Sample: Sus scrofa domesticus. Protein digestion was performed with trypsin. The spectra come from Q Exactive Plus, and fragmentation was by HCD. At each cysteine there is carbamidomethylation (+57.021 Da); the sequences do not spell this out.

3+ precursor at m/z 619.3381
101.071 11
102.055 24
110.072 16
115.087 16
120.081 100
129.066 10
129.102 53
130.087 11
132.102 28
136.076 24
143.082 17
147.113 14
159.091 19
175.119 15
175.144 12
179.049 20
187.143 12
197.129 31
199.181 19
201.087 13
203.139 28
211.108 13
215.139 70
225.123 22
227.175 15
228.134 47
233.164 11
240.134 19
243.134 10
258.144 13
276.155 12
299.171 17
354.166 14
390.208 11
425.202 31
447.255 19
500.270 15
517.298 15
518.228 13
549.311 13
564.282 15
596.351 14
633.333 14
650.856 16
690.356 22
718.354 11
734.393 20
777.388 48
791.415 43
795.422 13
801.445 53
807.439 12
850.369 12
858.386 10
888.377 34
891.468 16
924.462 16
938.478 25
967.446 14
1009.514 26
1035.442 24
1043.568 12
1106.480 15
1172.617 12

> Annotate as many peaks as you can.
y1 = 147.113, y2 = 276.155, y4 = 517.298, y7 = 801.445, y9 = 1043.568, y10 = 1172.617, y11++ = 650.856, y14++ = 807.439, b2 = 243.134, b13++ = 734.393, y1-H2O = 129.102, y1-NH3 = 130.087, y2-H2O = 258.144, y4-NH3 = 500.270, b2-H2O = 225.123, b3-H2O = 354.166, b4-H2O = 425.202, b7-H2O = 795.422, b8-H2O = 924.462, a1 = 102.055, a2 = 215.139, immonium Q = 101.071

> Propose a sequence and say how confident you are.
EIEALKEEIGNIQLEK
Assignment confidence: firm
Other contenders: -

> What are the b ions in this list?
b2 and b13.